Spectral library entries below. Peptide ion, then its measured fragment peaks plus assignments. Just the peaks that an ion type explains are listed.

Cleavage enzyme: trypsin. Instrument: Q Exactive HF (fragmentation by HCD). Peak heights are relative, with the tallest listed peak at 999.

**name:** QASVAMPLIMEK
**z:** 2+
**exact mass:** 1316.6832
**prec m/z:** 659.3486
MZ | Height | label
:--- | :--- | :---
101.072 | 203 | a1
104.053 | 201 | M immonium
129.103 | 431 | y1-H2O
130.087 | 196 | y1-NH3
143.118 | 265 | int(VA-CO)
147.113 | 455 | y1
159.113 | 168 | int(SV-CO)
171.113 | 203 | int(VA)
172.108 | 642 | a2
182.093 | 380 | b2-H2O
183.077 | 225 | b2-NH3
183.150 | 192 | int(PL-CO)
187.107 | 130 | int(SV)
200.104 | 538 | b2
211.145 | 381 | int(PL)
258.145 | 333 | y2-H2O
269.124 | 238 | b3-H2O
270.106 | 109 | b3-NH3
276.155 | 112 | y2
287.135 | 203 | b3
324.228 | 187 | int(PLI)
368.194 | 129 | b4-H2O
369.175 | 398 | b4-NH3
407.196 | 528 | y3
439.231 | 151 | b5-H2O
440.215 | 342 | b5-NH3
455.269 | 141 | int(MPLI)
520.280 | 239 | y4
570.270 | 149 | b6-H2O
584.311 | 122 | int(PLIME)
650.342 | 313 | p-H2O^2+
730.418 | 999 | y6
780.407 | 118 | b8-H2O
861.455 | 351 | y7
932.495 | 589 | y8
1118.583 | 281 | y10
1189.624 | 164 | y11
//
Estimated probability: 0.99

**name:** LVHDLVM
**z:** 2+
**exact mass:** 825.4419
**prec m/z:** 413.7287
MZ | Height | label
:--- | :--- | :---
104.053 | 498 | M immonium
110.072 | 266 | H immonium
150.058 | 999 | y1
185.165 | 273 | a2
213.160 | 145 | b2
233.127 | 62 | b4^2+
350.218 | 124 | b3
352.159 | 69 | int(VHD)
366.176 | 141 | int(HDL)
465.246 | 618 | b4
550.334 | 155 | a5
578.331 | 373 | b5
677.394 | 43 | b6
//
Estimated probability: 0.90

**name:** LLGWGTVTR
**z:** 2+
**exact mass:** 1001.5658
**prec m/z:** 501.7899
MZ | Height | label
:--- | :--- | :---
143.118 | 23 | int(LG-CO)
158.093 | 19 | y1-NH3
159.091 | 177 | W immonium
171.113 | 27 | int(LG)
173.128 | 144 | int(TV-CO)
175.119 | 115 | y1
199.180 | 748 | a2
201.123 | 57 | int(TV)
216.113 | 88 | int(GW-CO)
227.175 | 197 | b2
244.108 | 62 | int(GW)
259.139 | 33 | y2-NH3
276.165 | 19 | y2
284.196 | 53 | b3
351.680 | 61 | y6-NH3^2+
375.235 | 29 | y3
476.281 | 36 | y4
533.304 | 356 | y5
719.379 | 119 | y6
759.380 | 31 | y7-NH3
776.404 | 999 | y7
889.491 | 106 | y8
//
Estimated probability: 0.99

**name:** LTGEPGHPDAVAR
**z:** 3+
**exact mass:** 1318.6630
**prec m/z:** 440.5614
MZ | Height | label
:--- | :--- | :---
102.055 | 213 | E immonium
110.072 | 772 | H immonium
158.093 | 61 | y1-NH3
175.119 | 222 | y1
187.144 | 356 | a2
197.128 | 57 | b2-H2O
215.140 | 166 | b2
254.150 | 165 | b3-H2O
292.140 | 260 | int(PGH)
314.673 | 77 | y6^2+
374.197 | 56 | y7-H2O^2+
383.201 | 342 | y7^2+
411.714 | 56 | y8^2+
416.261 | 238 | y4
460.241 | 714 | y9^2+
515.758 | 57 | y10-H2O^2+
531.289 | 86 | y5
603.797 | 116 | y12^2+
628.342 | 999 | y6
765.399 | 66 | y7
919.478 | 227 | y9
//
Estimated probability: 0.99

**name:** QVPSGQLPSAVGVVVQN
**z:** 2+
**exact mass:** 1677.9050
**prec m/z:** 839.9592
MZ | Height | label
:--- | :--- | :---
101.071 | 279 | a1
133.061 | 221 | y1
200.139 | 307 | a2
211.108 | 222 | b2-NH3
228.135 | 999 | b2
243.109 | 750 | y2-H2O
244.092 | 659 | y2-NH3
256.166 | 218 | int(VGV)
261.119 | 740 | y2
355.235 | 149 | int(VGVV)
360.188 | 289 | y3
370.171 | 352 | int(PSGQ)
412.214 | 115 | b4
469.249 | 110 | b5
483.257 | 338 | int(PSGQL)
511.289 | 190 | int(PSAVGV)
693.356 | 124 | b7-NH3
710.389 | 500 | b7
894.468 | 148 | b9
965.520 | 152 | b10
1047.547 | 126 | b11-NH3
1121.590 | 259 | b12
1220.646 | 220 | b13
//
Estimated probability: 0.99